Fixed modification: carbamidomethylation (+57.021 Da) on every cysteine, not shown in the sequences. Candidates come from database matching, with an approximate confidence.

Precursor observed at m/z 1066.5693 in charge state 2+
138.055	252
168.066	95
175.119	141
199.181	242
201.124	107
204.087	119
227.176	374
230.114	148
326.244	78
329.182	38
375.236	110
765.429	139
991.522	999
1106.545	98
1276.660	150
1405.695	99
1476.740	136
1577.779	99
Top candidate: LLVTQTAEGLDPENYLSIR
Confidence in the match: almost certain
Formula: C94H154N24O32 | Mass error: +3.7 ppm | Intensity explained: 86% | Bonds covered: 11 of 18 | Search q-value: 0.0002 | Source protein: Nidogen 2 (NID2, F6VYL1) | Protein's organism: Equus caballus | Order taken from the database: T4-Q5, G9-L10, P12-E13, N14-L16, S17-I18
Fragment ions: 175.12 y1; 375.24 y3; 765.43 y6; 991.52 y8; 1106.55 y9; 1276.66 y11; 1405.70 y12; 1476.74 y13; 1577.78 y14; 227.18 b2; 326.24 b3; 199.18 a2; 201.12 int VT; 230.11 int TQ; 329.18 int VTQ

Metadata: The material is from Equus caballus. Digestion enzyme: trypsin. The measurements were made on Q Exactive.